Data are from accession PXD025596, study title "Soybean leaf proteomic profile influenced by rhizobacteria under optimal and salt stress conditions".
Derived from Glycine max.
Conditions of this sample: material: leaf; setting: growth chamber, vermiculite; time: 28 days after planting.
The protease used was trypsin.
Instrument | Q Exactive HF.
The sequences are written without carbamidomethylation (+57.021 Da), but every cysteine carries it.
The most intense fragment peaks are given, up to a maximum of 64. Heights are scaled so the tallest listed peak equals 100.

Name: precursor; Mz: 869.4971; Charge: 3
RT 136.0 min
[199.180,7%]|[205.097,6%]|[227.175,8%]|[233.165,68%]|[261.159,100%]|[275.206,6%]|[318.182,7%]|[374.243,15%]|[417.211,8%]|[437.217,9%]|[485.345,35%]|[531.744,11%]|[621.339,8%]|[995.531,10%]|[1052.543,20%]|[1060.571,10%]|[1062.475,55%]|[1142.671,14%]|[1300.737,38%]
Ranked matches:
1. FLILGGGSTLAYLSATASGDILPIKK: 0.90
Calculated mass: 2605.4731 Da; Precursor error: -1.4 ppm; Backbone bonds with an ion: 7 of 25; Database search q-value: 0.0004
Peak labels: {"199.180": "internal LI-CO", "227.175": "internal LI", "233.165": "a2", "261.159": "b2", "275.206": "y2", "374.243": "b3", "485.345": "y4", "1060.571": "y22 2+", "1142.671": "y11", "1300.737": "y13"}